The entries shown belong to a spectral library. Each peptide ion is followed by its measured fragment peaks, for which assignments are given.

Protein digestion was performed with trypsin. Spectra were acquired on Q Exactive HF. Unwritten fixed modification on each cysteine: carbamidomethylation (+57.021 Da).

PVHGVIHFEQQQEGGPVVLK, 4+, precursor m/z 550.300
169.134 660 a(2)
195.091 270 int HG
197.129 640 b(2)
201.124 323
203.140 182
229.120 194
233.167 226
240.098 384
241.083 210
260.198 543 y(2)
278.153 308
278.198 294 y(5)(2+)
283.178 193
296.137 247
311.174 277 int GGPV
334.190 198 b(3)
359.266 450 y(3)
370.716 267 b(7)(2+)
410.241 290
421.185 306
474.742 239
508.775 356 b(9)(2+)
517.283 164
534.272 163
555.392 226 y(5)
572.801 655 b(10)(2+)
581.318 180
581.818 268
603.368 214 b(6)
612.412 184 y(6)
636.833 224 b(11)(2+)
637.333 257 b(11)(2+)+i
669.432 999 y(7)
691.371 345
692.854 213
705.331 296
740.425 232 b(7)
780.466 169 y(8)-H2O
798.473 354 y(8)
898.553 353
Match confidence: firm, 99%

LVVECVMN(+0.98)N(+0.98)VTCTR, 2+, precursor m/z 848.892
129.103 41
133.044 121 Imm-C(cam)
136.076 806
141.103 154
169.098 280
169.134 131
171.150 67
175.120 99 y(1)
185.166 798 a(2)
197.130 87
201.124 88 int VT
213.161 999 b(2)
229.119 248 int VE
232.113 141 int CV-CO
260.108 81 int CV
261.157 115
268.167 136
276.168 87 y(2)
283.142 262
290.083 96 int EC
298.141 144
312.230 182 b(3)
320.126 71
371.141 98 int VEC-H2O
381.251 87
389.151 247 int VEC
397.214 44
436.202 128 y(3)
441.274 94 b(4)
537.248 223 y(4)
601.306 79 b(5)
636.313 185 y(5)
751.344 278 y(6)
866.370 359 y(7)
997.410 715 y(8)
1096.481 380 y(9)
1256.513 402 y(10)
1367.540 85 y(11)-H2O
1385.557 294 y(11)
1484.626 267 y(12)
Match confidence: firm, 99%